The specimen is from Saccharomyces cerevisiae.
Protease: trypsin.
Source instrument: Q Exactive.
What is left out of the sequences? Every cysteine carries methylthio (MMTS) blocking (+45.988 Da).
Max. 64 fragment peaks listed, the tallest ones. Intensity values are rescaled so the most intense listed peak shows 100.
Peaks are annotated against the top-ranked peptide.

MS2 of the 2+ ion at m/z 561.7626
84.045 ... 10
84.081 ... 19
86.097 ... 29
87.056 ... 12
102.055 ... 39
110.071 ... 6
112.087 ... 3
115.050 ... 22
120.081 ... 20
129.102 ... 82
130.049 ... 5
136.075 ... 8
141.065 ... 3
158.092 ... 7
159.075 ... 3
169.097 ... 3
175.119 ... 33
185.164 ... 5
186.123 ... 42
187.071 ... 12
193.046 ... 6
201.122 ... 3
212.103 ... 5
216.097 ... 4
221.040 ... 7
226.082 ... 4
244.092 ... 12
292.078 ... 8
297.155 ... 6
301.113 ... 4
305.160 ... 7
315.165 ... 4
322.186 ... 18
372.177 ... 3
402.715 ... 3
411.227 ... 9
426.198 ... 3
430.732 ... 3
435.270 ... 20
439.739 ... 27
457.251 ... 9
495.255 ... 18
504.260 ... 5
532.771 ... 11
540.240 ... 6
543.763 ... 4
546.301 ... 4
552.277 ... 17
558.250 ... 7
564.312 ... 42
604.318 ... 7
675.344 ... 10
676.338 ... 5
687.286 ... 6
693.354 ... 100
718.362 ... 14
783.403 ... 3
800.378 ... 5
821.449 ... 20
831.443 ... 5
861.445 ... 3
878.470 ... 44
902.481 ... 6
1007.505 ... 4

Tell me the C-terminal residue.
Arginine (R)

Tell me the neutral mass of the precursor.
Neutral mass = 2 × (m/z − 1.00728) = 1121.511 Da.

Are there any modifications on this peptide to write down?
None.

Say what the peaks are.
m/z 86.097: L/I immonium
m/z 87.056: N immonium
m/z 112.087: R-NH3 immonium
m/z 120.081: F immonium
m/z 158.092: y1-NH3
m/z 175.119: y1
m/z 193.046: a2
m/z 221.040: b2
m/z 292.078: b3
m/z 457.251: y5
m/z 604.318: y6
m/z 718.362: y7
m/z 831.443: y8
m/z 902.481: y9

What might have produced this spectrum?
ACALNFGAGPR
Posterior probability: 99%

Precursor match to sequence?
The calculated m/z comes out at 561.7628, for an error of -0.3 ppm.

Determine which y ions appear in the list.
y1, y5, y6, y7, y8 and y9.